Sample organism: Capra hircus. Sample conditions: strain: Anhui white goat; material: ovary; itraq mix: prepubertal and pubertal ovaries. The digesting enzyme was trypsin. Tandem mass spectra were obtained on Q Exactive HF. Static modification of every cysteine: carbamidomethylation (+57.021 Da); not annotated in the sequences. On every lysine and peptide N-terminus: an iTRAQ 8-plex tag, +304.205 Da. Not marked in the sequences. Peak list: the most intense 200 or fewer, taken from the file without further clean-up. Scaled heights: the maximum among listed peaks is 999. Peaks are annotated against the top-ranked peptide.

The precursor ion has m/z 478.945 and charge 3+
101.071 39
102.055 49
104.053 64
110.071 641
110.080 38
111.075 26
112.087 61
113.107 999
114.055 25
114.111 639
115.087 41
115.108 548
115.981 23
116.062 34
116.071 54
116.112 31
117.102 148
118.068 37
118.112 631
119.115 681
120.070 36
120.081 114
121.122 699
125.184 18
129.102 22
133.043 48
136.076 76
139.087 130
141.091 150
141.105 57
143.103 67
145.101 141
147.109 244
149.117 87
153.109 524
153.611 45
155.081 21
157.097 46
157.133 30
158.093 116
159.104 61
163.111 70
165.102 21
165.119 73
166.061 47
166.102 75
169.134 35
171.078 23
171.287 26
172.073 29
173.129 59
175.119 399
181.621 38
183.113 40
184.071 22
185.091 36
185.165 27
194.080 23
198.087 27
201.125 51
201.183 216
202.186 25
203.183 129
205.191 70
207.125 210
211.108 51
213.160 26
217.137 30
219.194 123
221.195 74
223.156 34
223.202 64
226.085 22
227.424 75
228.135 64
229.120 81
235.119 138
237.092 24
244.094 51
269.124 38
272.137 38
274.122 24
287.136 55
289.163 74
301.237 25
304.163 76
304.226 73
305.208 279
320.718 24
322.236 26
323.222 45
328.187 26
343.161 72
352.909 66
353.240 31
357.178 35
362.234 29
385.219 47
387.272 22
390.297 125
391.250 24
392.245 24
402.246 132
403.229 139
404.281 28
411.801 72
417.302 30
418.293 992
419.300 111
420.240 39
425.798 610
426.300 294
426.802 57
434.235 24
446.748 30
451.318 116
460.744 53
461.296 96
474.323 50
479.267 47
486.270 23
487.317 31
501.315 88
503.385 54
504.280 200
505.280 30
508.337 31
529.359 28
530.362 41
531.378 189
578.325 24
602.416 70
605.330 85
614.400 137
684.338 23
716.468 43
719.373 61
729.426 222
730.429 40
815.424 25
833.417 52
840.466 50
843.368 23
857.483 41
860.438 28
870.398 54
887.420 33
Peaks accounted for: y1 (175.119); y2 (304.163); y3 (403.229); y4 (504.280); y5 (605.330); y6 (719.373); y7 (833.417); b1 (418.293); b2 (531.378); b3 (602.416); b4 (716.468); y1-NH3 (158.093); y2-NH3 (287.136); y3-H2O (385.219); y4-H2O (486.270); y8-NH3 (887.420); a1 (390.297); a2 (503.385); imm. E (102.055); imm. R-NH3 (112.087); reporter ion (113.107); reporter ion (114.111); reporter ion (115.108); reporter ion (116.112); reporter ion (117.102); reporter ion (118.112); reporter ion (119.115); reporter ion (121.122); b1 iso1 (419.300); y4 iso1 (505.280)
Match: LIANNTTVER
Reliability: confident
Mods: only the fixed ones; Chemical formula: C54[13C]7H107N18[15N]O20; Monoisotopic mass: 1433.8145 Da; Bonds covered: 9 of 9; Organism: Capra hircus; Observed mass: 1433.813 Da